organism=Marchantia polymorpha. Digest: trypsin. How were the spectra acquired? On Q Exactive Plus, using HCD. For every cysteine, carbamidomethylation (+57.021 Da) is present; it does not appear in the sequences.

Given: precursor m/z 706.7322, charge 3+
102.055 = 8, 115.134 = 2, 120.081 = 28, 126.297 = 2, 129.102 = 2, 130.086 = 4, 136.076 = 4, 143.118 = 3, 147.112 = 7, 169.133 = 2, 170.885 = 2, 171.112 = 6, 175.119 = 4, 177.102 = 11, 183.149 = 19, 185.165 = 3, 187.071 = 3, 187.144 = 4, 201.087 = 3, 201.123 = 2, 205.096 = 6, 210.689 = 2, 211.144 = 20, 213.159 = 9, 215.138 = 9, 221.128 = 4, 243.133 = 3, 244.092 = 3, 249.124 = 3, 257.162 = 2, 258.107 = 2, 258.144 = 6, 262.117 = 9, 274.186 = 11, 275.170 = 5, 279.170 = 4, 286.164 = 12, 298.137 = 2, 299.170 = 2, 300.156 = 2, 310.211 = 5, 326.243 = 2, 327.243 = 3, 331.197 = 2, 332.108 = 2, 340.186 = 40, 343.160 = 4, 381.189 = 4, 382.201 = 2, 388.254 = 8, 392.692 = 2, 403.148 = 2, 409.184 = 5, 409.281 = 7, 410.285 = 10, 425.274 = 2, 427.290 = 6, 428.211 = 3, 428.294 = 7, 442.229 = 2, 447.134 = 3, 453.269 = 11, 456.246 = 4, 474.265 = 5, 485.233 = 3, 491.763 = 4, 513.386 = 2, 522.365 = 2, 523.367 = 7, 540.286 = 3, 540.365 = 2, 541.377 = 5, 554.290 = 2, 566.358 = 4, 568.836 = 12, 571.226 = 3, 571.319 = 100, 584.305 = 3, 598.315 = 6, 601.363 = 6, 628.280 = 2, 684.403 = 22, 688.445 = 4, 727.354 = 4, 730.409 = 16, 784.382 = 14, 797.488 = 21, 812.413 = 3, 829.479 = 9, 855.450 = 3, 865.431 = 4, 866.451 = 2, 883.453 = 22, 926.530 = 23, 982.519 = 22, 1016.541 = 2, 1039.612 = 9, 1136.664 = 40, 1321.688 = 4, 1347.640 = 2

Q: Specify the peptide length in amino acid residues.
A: 20 amino acid residues.

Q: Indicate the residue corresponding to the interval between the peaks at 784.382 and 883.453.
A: The two peaks differ by 99.071; this matches valine (V), residue mass 99.068.

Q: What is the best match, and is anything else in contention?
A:
  VAEQGIEGVVPLELLPAEVR 99%

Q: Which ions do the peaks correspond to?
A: 102.055: imm(E); 143.118: a2; 171.112: b2; 175.119: y1; 183.149: int PL-CO; 187.071: int EG; 201.087: int AE; 211.144: int PL; 215.138: int IE-CO; 243.133: int IE; 257.162: y2-NH3; 258.107: int EQ; 274.186: y2; 286.164: y5++; 298.137: int PAE; 299.170: int QGI; 300.156: b3; 310.211: int VPL; 340.186: int PLE; 409.281: int VVPL; 428.211: b4; 453.269: int PLEL; 474.265: y4; 485.233: b5; 554.290: y5-NH3; 568.836: y10++; 571.319: y5; 598.315: b6; 684.403: y6; 727.354: b7; 784.382: b8; 797.488: y7; 855.450: a9; 865.431: b9-H2O; 883.453: b9; 926.530: y8; 982.519: b10; 1039.612: y9; 1136.664: y10; 1321.688: b13